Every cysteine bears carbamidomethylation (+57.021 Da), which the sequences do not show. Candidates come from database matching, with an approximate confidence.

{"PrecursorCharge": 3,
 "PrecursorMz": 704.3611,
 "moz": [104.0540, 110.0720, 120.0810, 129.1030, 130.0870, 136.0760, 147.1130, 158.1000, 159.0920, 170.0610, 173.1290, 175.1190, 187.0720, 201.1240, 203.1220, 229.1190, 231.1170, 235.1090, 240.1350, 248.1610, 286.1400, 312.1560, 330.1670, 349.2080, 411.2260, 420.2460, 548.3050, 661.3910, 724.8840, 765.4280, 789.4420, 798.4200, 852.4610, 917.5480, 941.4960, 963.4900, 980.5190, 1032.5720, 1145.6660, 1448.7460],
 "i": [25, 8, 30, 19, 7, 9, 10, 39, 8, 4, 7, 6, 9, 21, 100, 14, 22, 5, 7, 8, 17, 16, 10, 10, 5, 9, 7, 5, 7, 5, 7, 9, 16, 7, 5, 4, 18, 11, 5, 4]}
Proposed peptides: {"MVEGVFSSEIDKQIQATTK": 0.99}
Modifications: none
Chemical formula: C91H151N23O32S
Mass error: -0.1 ppm
Bond coverage: 13 of 18
Protein: Importin subunit alpha (NCU01249, Q1K6K3)
Ion assignments: 147.1130 y1, 248.1610 y2, 349.2080 y3, 420.2460 y4, 548.3050 y5, 661.3910 y6, 789.4420 y7, 917.5480 y8, 1032.5720 y9, 1145.6660 y10, 724.8840 y13²⁺, 798.4200 y14²⁺, 231.1170 b2, 129.1030 y1-H2O, 130.0870 y1-NH3, 203.1220 a2, 187.0720 internal EG, 201.1240 internal VE-CO, 229.1190 internal VE, 235.1090 internal FS, 286.1400 internal VEG, 312.1560 internal SEI-H2O, 330.1670 internal SEI, 104.0540 imm. M, 120.0810 imm. F

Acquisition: The material is from Neurospora crassa. Proteins were digested with trypsin. Mass spectrometer: Q Exactive.